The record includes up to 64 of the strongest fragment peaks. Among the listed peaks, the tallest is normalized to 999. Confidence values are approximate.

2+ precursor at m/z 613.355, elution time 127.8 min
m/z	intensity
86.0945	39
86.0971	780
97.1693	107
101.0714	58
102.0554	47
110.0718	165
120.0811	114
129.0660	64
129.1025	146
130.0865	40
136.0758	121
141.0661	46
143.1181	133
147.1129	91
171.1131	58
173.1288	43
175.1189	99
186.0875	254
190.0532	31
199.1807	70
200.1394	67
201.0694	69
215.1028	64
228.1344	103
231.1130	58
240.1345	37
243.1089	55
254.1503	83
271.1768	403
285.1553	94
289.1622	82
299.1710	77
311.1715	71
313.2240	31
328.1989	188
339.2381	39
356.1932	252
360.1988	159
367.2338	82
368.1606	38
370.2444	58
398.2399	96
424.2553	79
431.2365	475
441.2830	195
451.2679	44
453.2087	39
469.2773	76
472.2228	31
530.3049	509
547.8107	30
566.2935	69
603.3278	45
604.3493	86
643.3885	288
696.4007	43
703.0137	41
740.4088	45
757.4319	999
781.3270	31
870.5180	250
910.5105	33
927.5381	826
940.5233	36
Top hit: AGGLGINLVAANR
Confidence: 99%
Competing matches: none in contention
PTMs: none | Formula: C52H92N18O16 | Matched intensity: 77% | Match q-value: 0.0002 | Precursor neutral mass: 1224.695 Da | Residues whose order the peaks leave open: A1-G2
Annotation:
86.0945	39	n/a
86.0971	780	imm. L/I
97.1693	107	n/a
101.0714	58	a(2)
102.0554	47	n/a
110.0718	165	n/a
120.0811	114	n/a
129.0660	64	b(2)
129.1025	146	n/a
130.0865	40	n/a
136.0758	121	n/a
141.0661	46	n/a
143.1181	133	internal GL-CO
147.1129	91	n/a
171.1131	58	internal GL
173.1288	43	n/a
175.1189	99	y(1)
186.0875	254	b(3)
190.0532	31	n/a
199.1807	70	n/a
200.1394	67	internal IN-CO
201.0694	69	n/a
215.1028	64	n/a
228.1344	103	internal IN
231.1130	58	n/a
240.1345	37	n/a
243.1089	55	n/a
254.1503	83	n/a
271.1768	403	a(4)
285.1553	94	internal GIN
289.1622	82	y(2)
299.1710	77	b(4)
311.1715	71	n/a
313.2240	31	n/a
328.1989	188	a(5)
339.2381	39	n/a
356.1932	252	b(5)
360.1988	159	y(3)
367.2338	82	n/a
368.1606	38	n/a
370.2444	58	n/a
398.2399	96	internal LGIN
424.2553	79	n/a
431.2365	475	y(4)
441.2830	195	a(6)
451.2679	44	b(6)-H2O
453.2087	39	n/a
469.2773	76	b(6)
472.2228	31	n/a
530.3049	509	y(5)
547.8107	30	n/a
566.2935	69	b(7)-NH3
603.3278	45	n/a
604.3493	86	prec-H2O^2
643.3885	288	y(6)
696.4007	43	b(8)
703.0137	41	n/a
740.4088	45	y(7)-NH3
757.4319	999	y(7)
781.3270	31	n/a
870.5180	250	y(8)
910.5105	33	y(9)-NH3
927.5381	826	y(9)
940.5233	36	n/a

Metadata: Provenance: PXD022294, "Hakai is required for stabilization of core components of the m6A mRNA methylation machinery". The specimen is from Drosophila melanogaster. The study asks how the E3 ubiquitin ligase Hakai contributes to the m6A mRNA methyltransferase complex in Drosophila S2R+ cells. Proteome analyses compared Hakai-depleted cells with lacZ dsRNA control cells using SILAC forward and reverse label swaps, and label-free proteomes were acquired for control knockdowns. Conditions of this sample: strain: S2R+; material: cells; genotype: control knockdown (lacZ dsRNA). Enzyme: trypsin. The fragmentation method was HCD, and the measurements were made on Q Exactive Plus.